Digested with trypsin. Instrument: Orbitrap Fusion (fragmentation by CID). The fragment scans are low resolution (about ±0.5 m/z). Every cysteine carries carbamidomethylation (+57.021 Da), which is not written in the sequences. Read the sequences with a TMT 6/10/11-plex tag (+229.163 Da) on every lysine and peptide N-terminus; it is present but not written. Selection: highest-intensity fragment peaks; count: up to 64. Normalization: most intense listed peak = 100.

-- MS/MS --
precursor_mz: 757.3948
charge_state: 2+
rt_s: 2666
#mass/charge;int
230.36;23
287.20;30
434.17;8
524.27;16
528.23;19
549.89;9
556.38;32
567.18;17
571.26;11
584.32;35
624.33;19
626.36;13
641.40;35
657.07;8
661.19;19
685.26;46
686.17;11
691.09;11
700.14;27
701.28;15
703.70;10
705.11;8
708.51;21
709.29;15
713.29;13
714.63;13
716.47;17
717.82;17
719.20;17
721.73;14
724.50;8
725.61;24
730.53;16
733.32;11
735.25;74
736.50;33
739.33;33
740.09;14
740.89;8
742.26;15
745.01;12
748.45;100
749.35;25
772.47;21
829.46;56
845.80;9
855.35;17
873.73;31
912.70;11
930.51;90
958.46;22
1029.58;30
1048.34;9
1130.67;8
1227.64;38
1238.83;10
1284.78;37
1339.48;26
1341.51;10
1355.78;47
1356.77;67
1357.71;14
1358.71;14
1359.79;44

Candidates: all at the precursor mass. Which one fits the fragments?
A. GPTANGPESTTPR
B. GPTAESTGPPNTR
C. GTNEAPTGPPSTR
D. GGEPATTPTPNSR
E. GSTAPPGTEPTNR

Choose B, GPTAESTGPPNTR.

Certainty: 0.99
Identified fragments: 287.20 = b1 | 556.38 = b4 | 584.32 = y5 | 624.33 = y6-17 | 641.40 = y6 | 685.26 = b5 | 686.17 = b5 isotope | 724.50 = y7-18 | 748.45 = prec-18^2 | 772.47 = b6 | 829.46 = y8 | 930.51 = b8 | 958.46 = y9 | 1029.58 = y10 | 1130.67 = y11 | 1227.64 = y12